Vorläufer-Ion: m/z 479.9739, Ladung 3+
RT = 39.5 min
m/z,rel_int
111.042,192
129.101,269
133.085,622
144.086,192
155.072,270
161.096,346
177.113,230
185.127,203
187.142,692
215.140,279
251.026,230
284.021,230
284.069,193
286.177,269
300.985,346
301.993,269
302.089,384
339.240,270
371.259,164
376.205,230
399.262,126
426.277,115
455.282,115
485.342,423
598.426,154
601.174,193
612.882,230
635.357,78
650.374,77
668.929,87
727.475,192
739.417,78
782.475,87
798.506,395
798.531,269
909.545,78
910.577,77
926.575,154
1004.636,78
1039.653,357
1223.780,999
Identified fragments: 129.101 y1-H2O, 185.127 internal LA, 187.142 a2, 215.140 b2, 286.177 b3, 339.240 internal PLK, 371.259 y3-NH3, 399.262 b4, 455.282 y8-NH3^2, 485.342 y4, 598.426 y5, 668.929 y12^2, 727.475 y6, 798.506 y7, 909.545 y8-NH3, 926.575 y8, 1039.653 y9, 1223.780 y11
ID: TLALLQAELPLKK
Match confidence: confident, 99%
Modified residues: none
Explained intensity: 51%
Backbone bonds with an ion: 9 of 12
Source protein: Ribosomal RNA small subunit methyltransferase I (rsmI, P67088)
Protein's organism: Escherichia coli
Neutral mass: 1436.900 Da

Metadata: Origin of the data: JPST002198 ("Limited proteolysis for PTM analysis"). Proteolytic enzyme: trypsin. Instrument used: TripleTOF 5600.